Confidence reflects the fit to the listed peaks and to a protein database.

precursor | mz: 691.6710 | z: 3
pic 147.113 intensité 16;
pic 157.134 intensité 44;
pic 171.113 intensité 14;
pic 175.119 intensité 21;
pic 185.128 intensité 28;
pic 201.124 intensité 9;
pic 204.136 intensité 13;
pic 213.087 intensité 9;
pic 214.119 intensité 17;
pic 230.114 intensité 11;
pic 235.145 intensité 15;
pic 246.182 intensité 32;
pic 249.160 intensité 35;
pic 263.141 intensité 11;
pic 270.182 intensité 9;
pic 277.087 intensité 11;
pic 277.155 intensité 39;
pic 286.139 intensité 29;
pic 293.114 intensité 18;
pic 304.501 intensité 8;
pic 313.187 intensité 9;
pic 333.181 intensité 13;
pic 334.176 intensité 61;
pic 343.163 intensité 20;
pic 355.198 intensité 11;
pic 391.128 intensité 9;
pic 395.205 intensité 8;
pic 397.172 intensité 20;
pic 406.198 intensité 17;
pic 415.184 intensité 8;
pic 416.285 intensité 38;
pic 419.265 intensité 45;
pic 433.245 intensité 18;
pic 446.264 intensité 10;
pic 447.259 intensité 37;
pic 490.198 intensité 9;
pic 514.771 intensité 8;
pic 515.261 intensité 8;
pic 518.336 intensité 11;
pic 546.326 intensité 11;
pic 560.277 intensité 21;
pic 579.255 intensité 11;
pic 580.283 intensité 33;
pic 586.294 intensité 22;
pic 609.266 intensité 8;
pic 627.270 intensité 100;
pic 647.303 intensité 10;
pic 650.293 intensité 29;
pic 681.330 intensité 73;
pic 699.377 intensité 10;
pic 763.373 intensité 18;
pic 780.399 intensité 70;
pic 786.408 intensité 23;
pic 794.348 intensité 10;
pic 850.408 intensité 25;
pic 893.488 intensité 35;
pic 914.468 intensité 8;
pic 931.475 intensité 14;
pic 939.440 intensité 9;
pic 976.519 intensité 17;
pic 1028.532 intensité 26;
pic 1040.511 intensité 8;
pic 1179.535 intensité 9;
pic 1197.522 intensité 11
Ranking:
1. PSKPGGNVEGATQSLAEQM(+15.99)R (confidence 0.85)
2. another sequence or form (confidence 0.15)
Molecular formula: C84H141N27O32S; Intensity explained: 14%; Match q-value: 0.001; Species: Homo sapiens; Observed mass: 2071.991 Da; Termini: one end was not made by the enzyme; Residues whose order the peaks leave open: P1-K3, P4-Q13, E17-M19
Ions assigned:
y1+	175.119
b3+	313.187
y4-CH4SO+	515.261
y4+	579.255
y5-CH4SO+	586.294
b14-NH3++	647.303
y5+	650.293
y6-CH4SO+	699.377
y6+	763.373
y7-CH4SO+	786.408
y7+	850.408
y8-CH4SO+	914.468

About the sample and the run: Species: Homo sapiens. Conditions of this sample: material: cells; extract: streptavidin pull-down of biotinylated proteins. Peptides were generated by digestion with trypsin. Measured on Q Exactive HF. Note that fragments of known charge are reported as if singly charged.